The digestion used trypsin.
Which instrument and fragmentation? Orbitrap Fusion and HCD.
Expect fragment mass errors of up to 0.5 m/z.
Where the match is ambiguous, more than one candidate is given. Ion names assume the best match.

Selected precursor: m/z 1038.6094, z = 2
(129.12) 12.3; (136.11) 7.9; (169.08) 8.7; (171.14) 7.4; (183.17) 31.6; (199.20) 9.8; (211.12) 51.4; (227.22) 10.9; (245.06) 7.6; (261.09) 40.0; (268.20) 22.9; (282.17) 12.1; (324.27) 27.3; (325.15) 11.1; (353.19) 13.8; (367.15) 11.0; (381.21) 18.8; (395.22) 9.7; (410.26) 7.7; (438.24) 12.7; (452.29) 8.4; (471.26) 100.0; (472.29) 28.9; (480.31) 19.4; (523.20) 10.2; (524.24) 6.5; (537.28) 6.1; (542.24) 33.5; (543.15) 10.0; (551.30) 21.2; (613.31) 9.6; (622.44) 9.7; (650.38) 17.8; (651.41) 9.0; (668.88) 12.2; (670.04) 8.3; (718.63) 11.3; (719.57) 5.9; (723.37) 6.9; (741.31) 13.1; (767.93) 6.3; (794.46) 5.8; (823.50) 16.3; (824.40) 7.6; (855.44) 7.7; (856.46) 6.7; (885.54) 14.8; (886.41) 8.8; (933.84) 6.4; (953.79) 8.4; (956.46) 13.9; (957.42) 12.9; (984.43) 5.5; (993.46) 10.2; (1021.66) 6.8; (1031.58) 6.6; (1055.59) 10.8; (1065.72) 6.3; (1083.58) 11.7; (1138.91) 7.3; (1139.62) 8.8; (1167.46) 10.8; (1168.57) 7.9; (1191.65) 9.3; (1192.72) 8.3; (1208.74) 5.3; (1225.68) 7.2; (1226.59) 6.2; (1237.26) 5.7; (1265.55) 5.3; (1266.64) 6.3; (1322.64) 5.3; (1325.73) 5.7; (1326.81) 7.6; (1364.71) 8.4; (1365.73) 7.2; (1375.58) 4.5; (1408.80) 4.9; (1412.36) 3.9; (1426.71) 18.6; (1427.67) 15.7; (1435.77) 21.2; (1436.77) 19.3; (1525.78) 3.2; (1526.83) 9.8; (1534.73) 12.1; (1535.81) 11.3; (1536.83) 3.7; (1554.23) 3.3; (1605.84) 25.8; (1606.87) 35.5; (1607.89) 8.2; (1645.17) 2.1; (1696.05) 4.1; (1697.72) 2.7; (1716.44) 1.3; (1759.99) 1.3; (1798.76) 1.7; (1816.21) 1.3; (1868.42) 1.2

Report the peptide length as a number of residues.
The peptide has 20 residues.

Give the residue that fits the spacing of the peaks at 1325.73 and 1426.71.
Gap: 100.98 | Match: threonine (T) | Residue mass: 101.05

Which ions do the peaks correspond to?
261.09 (y2 +LE); 471.26 (y4 +PL); 542.24 (y5 +A); 885.54 (y8 +PFV); 1083.58 (y10 +PT); 1325.73 (y12 +NK); 1426.71 (y13 +T); 1525.78 (y14 +V); 1696.05 (y16 +GL); 953.79 (y18 2+ +PL); 171.14 (b2 +GL); 268.20 (b3 +P); 381.21 (b4 +L); 438.24 (b5 +G); 551.30 (b6 +L); 650.38 (b7 +V); 993.46 (b10 +TNK); 1191.65 (b12 +PT); 1435.77 (b14 +PF); 1534.73 (b15 +V); 767.93 (b15 2+); 1605.84 (b16 +A); 1408.80 (y13-H2O); 353.19 (a4); 410.26 (a5); 622.44 (a7); 723.37 (a8); 472.29 (y4 isotope); 543.15 (y5 isotope); 651.41 (b7 isotope); 886.41 (y8 isotope); 1192.72 (b12 isotope); 1427.67 (y13 isotope); 1436.77 (b14 isotope); 1535.81 (b15 isotope)

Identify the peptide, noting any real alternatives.
GLPLGLVTNKPTPFVAPLLE, 99%

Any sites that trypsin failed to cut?
None present.

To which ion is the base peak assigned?
The peak at m/z 471.26 is the ion y4, which here means the last 4 residues (PLLE), charge 1+.

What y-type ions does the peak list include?
y2, y4, y5, y8, y10, y12, y13, y14, y16 and y18.